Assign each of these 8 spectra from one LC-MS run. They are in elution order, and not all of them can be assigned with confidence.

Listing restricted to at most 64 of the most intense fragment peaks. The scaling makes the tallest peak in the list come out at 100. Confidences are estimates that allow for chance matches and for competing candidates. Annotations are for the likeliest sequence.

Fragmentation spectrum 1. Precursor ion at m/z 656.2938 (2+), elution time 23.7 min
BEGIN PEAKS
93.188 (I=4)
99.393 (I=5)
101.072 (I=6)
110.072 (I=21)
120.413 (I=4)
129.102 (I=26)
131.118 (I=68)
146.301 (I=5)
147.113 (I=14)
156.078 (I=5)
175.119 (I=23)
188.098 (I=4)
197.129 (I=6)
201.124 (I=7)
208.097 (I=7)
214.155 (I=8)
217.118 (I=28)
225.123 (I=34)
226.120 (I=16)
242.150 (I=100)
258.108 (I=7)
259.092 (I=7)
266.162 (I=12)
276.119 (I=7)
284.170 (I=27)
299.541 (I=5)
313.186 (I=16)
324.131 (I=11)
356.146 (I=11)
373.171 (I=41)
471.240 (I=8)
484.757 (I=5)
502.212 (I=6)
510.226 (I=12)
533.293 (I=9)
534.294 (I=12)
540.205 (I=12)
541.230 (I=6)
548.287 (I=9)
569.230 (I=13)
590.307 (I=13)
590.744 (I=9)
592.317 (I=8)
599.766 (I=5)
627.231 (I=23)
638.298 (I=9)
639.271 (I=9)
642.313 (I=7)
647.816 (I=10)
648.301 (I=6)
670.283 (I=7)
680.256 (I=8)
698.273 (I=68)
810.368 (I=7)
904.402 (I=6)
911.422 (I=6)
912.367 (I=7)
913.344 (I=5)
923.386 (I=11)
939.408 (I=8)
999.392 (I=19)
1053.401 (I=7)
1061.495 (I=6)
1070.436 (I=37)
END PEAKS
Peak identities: 242.150: b2, 373.171: y3, 1070.436: y10, 225.123: b2-NH3, 110.072: immonium H, 999.392: y9, 226.120: internal PQ, 313.186: b3, 510.226: b10-NH3^2, 356.146: y3-NH3, 324.131: internal EGH, 639.271: y5, 590.744: y11-H2O^2, 939.408: b9, 214.155: a2, 258.108: y2-H2O, 1053.401: y10-NH3, 912.367: y8, 276.119: y2, 259.092: y2-NH3, 810.368: b8, 502.212: y4, 101.072: immonium Q, 911.422: a9
Leading candidate: LQASSEGHEPQE
Chance of being right: 99%
Share of listed intensity explained: 44%; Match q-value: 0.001; Taxon: Mus musculus; Cleavage: one end was not made by the enzyme

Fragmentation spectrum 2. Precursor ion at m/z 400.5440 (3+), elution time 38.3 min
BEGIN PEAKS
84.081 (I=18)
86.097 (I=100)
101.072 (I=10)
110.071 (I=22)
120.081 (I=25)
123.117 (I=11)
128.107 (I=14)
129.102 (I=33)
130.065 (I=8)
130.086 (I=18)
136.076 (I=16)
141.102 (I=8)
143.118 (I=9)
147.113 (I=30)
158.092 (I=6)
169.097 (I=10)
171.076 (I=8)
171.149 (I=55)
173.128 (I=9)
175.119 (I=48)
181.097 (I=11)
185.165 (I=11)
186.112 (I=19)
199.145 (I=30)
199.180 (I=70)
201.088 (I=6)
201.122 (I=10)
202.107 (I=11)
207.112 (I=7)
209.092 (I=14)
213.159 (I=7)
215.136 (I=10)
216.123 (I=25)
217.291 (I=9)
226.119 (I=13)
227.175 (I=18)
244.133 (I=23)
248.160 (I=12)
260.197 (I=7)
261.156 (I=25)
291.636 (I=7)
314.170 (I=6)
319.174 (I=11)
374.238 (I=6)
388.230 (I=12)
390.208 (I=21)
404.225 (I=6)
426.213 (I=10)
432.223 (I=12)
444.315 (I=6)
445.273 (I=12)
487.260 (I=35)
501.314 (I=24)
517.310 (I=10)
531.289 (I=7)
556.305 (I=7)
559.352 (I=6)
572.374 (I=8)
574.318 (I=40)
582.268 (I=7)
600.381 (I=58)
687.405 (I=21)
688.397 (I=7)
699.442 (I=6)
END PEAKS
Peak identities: 86.097: immonium L/I, 175.119: y1, 487.260: y5, 261.156: a2, 244.133: y5^2, 110.071: immonium H, 390.208: y4, 136.076: immonium Y, 432.223: b8-H2O^2, 319.174: y3, 426.213: b3, 291.636: b5-H2O^2, 582.268: b5-H2O, 158.092: y1-NH3
Leading candidate: [Delta:H(2)C(2)]-VYHSSLPASGR
Chance of being right: 80%

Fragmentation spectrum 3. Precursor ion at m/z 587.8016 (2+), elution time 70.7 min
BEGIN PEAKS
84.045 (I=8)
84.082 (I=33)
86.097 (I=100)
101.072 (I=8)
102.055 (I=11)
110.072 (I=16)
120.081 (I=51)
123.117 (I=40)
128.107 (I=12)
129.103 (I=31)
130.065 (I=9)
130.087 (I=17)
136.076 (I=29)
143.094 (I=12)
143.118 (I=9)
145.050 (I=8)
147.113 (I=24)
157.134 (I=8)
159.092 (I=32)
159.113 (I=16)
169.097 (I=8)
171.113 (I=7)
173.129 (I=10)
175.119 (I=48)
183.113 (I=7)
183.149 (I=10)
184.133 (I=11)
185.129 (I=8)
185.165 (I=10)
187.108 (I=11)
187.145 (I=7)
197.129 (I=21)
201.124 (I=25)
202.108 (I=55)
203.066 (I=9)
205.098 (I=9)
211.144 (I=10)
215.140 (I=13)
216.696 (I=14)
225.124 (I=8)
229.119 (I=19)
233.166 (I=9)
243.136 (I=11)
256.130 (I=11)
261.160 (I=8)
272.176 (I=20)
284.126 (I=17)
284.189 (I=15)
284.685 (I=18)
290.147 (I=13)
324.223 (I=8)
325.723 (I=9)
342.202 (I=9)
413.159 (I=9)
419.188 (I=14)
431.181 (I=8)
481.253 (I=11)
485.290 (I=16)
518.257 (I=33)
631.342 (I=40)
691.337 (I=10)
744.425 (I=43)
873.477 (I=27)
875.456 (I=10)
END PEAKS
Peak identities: 86.097: immonium L/I, 175.119: y1, 744.425: y6, 631.342: y5, 518.257: y4, 873.477: y7, 284.126: b3-H2O, 419.188: y3, 290.147: y2, 102.055: immonium E, 203.066: b2, 342.202: internal VEL, 84.045: immonium E-H2O, 431.181: b4
Leading candidate: N[Deamidated]SVELLVEDR
Chance of being right: 98%
Share of listed intensity explained: 33%; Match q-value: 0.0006; Taxon: Mus musculus

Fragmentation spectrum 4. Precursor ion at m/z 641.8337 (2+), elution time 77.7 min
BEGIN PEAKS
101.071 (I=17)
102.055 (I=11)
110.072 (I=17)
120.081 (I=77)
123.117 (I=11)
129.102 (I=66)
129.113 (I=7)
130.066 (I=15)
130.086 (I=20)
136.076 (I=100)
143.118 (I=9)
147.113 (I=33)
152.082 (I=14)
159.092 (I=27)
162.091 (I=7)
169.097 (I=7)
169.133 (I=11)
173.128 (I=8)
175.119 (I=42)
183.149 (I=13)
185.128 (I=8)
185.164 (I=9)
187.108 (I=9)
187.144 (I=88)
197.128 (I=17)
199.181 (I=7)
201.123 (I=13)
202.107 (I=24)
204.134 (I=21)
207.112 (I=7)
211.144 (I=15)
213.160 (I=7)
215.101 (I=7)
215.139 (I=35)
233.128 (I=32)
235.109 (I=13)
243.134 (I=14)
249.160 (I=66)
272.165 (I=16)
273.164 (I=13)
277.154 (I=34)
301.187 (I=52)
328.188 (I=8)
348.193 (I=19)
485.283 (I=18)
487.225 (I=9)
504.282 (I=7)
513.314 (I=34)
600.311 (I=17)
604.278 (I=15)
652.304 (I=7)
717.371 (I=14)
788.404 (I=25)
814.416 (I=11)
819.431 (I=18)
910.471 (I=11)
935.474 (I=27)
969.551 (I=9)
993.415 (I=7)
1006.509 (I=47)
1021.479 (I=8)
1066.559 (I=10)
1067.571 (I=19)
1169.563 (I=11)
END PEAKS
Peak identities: 136.076: immonium Y, 120.081: immonium F, 249.160: a2, 1006.509: y8, 175.119: y1, 277.154: b2, 159.092: immonium W, 935.474: y7, 788.404: y6, 348.193: b3, 604.278: y4, 717.371: y5, 1169.563: y9, 102.055: immonium E, 129.113: immonium R
Leading candidate: IYAFALNWER
Chance of being right: 99%
Share of listed intensity explained: 38%; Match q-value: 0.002; Taxon: Mus musculus; Cleavage: one end was not made by the enzyme

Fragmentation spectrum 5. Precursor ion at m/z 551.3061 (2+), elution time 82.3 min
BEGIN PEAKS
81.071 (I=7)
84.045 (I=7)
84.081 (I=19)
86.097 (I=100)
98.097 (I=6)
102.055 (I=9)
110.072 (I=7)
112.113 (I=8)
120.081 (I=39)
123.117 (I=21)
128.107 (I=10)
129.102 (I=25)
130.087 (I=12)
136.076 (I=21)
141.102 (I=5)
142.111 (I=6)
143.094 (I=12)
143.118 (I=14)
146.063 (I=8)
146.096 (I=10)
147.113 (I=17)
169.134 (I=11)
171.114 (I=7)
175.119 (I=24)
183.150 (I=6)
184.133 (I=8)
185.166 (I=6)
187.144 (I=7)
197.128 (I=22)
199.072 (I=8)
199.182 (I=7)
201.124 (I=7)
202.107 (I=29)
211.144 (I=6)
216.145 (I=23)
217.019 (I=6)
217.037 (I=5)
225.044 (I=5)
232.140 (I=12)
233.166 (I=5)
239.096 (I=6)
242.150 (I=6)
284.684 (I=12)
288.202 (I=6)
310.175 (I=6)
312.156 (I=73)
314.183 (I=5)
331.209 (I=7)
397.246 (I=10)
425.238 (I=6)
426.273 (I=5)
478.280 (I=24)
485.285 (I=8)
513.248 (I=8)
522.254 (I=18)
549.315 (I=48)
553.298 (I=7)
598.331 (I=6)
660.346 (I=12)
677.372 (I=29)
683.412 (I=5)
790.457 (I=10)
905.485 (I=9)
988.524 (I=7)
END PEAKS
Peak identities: 86.097: immonium L/I, 312.156: b3, 549.315: y5, 120.081: immonium F, 677.372: y6, 478.280: y4, 175.119: y1, 197.128: b2, 660.346: y6-NH3, 232.140: y2, 169.134: a2, 790.457: y7, 397.246: a4, 905.485: y8, 112.113: a1, 84.045: immonium Q-NH3, 331.209: y3, 553.298: b5, 425.238: b4, 242.150: internal LQ, 314.183: y3-NH3
Leading candidate: [Delta:H(2)C(2)]-IGDLQAFVGR
Chance of being right: 85%
Share of listed intensity explained: 52%; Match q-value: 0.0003; Taxon: Mus musculus

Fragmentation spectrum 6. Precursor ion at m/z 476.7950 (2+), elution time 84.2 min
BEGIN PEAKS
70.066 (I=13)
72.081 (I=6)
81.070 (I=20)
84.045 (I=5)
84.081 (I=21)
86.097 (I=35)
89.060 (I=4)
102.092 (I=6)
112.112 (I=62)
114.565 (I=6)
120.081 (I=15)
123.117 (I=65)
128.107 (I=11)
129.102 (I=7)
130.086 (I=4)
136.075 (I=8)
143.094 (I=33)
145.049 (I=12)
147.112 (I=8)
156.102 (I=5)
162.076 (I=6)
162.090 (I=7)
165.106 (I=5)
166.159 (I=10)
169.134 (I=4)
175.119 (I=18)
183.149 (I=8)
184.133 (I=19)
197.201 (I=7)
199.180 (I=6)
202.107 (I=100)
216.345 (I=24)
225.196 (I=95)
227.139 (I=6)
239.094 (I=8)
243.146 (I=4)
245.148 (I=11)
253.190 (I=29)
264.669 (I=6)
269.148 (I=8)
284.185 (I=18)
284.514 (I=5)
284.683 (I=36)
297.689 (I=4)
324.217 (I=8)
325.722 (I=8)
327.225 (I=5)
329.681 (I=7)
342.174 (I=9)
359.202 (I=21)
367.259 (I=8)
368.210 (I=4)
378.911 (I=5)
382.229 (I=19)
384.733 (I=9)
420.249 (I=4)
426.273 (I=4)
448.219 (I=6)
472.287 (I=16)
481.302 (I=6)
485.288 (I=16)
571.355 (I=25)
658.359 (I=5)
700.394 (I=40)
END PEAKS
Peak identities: 225.196: a2, 112.112: a1, 700.394: y6, 86.097: immonium L/I, 253.190: b2, 571.355: y5, 359.202: y3, 382.229: b3, 175.119: y1, 472.287: y4, 70.066: immonium P, 342.174: y3-NH3, 481.302: b4, 72.081: immonium V, 84.045: immonium E-H2O
Leading candidate: [Delta:H(2)C(2)]-LLEVIPSR
Chance of being right: 85%
Share of listed intensity explained: 39%; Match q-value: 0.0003; Taxon: Mus musculus

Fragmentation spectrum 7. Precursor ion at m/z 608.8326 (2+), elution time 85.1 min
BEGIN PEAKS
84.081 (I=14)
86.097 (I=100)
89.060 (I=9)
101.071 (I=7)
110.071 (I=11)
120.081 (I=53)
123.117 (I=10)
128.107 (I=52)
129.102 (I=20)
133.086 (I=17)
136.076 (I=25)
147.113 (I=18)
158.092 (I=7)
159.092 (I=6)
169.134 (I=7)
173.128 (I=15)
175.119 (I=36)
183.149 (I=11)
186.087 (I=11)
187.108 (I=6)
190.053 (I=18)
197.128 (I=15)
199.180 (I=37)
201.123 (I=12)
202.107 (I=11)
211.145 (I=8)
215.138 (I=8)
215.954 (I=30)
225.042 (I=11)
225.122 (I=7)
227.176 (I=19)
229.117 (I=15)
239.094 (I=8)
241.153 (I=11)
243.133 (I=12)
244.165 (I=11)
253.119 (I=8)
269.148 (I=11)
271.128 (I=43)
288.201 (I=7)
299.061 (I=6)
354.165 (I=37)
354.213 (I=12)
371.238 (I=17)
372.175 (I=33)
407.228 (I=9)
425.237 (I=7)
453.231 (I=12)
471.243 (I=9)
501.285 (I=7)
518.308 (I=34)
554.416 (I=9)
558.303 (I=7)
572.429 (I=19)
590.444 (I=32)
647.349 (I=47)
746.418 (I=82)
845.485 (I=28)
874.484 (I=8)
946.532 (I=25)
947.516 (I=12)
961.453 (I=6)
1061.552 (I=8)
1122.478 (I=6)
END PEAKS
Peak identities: 86.097: immonium L/I, 746.418: y6, 120.081: immonium F, 128.107: a1, 647.349: y5, 271.128: b2, 354.165: b3-H2O, 175.119: y1, 518.308: y4, 372.175: b3, 845.485: y7, 946.532: y8, 371.238: y3, 197.128: internal PV, 229.117: internal VE, 173.128: internal TV-CO, 201.123: internal TV, 354.213: y3-NH3, 243.133: a2, 453.231: b4-H2O, 471.243: b4, 1061.552: y9, 253.119: b2-H2O, 501.285: y4-NH3, 158.092: y1-NH3, 169.134: internal PV-CO
Leading candidate: [Acetyl]-LDTVVEFPVR
Chance of being right: 85%
Share of listed intensity explained: 60%; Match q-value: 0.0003; Taxon: Mus musculus

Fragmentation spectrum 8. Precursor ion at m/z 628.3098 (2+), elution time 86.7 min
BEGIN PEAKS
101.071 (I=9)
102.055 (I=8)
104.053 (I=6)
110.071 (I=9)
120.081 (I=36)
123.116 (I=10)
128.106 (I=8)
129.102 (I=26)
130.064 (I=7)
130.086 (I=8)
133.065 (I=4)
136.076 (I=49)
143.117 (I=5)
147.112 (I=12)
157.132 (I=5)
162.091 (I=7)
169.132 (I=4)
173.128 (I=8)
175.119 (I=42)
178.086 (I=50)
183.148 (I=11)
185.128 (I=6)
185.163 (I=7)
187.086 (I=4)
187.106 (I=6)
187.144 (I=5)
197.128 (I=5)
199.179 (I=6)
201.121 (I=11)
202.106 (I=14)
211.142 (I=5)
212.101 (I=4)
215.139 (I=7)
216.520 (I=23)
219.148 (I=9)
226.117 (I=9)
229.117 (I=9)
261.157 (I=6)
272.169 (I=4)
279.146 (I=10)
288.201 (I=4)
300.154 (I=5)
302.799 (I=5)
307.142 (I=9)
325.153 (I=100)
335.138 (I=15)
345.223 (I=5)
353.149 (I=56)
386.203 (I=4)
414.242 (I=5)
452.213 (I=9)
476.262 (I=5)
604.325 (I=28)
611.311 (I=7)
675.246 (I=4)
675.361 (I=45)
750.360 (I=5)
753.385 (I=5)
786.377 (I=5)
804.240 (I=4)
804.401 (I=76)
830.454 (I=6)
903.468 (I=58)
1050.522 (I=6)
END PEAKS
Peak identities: 325.153: a2, 804.401: y8, 903.468: y9, 353.149: b2, 178.086: a1, 136.076: immonium Y, 675.361: y7, 175.119: y1, 120.081: immonium F, 604.325: y6, 335.138: b2-H2O, 201.121: internal VE-CO, 229.117: internal VE, 452.213: b3, 102.055: immonium E, 104.053: immonium M, 476.262: y4, 345.223: y3, 300.154: internal VEA
Leading candidate: [Acetyl]-YFVEAGAMAVR
Chance of being right: 75%

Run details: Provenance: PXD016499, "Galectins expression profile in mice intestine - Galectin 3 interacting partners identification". Organism(s): Mus musculus. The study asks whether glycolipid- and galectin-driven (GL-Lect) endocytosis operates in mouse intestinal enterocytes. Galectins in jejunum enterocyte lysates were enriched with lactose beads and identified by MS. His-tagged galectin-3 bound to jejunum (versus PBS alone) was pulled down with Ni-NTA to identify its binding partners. Cleaved with trypsin. Fragmentation = HCD.